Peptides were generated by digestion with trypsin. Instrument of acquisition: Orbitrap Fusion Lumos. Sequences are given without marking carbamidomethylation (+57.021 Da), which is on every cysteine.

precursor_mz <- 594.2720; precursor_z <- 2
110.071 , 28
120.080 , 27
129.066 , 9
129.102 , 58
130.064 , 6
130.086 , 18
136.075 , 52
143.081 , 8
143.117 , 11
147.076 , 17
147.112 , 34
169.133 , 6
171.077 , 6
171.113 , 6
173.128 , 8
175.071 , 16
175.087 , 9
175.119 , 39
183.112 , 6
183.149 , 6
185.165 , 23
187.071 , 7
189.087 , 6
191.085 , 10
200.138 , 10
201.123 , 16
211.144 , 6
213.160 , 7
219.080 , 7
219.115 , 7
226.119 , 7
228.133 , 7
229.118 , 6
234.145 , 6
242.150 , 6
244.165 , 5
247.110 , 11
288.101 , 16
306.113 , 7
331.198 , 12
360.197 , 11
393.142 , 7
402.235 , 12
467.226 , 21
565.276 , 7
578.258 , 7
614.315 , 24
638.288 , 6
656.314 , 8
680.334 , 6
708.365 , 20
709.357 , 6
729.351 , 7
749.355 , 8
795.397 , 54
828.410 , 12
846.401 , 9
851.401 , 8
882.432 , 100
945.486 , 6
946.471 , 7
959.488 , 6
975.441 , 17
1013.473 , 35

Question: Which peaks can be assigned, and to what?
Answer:
| m/z | ion |
|---|---|
| 175.12 | y1 |
| 467.23 | y3 |
| 708.37 | y5 |
| 795.40 | y6 |
| 882.43 | y7 |
| 1013.47 | y8 |
| 175.07 | b2 |
| 306.11 | b3 |
| 393.14 | b4 |
| 578.26 | y4-NH3 |
| 288.10 | b3-H2O |
| 147.08 | a2 |
| 173.13 | int SL-CO |
| 183.11 | int SL-H2O |
| 191.09 | int SM-CO |
| 201.12 | int SL |
| 219.08 | int SM |
| 242.15 | int LQ |
| 136.08 | Imm-Y |

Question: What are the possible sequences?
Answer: SSMSSLQYER [0.99]

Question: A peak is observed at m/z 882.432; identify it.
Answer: The identity of the m/z 882.432 peak is y7: the last 7 residues (SSLQYER), charge 1+.

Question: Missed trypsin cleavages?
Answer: No missed cleavages.

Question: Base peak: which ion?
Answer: m/z 882.432 is labelled y7, which refers to the last 7 residues (SSLQYER), charge 1+.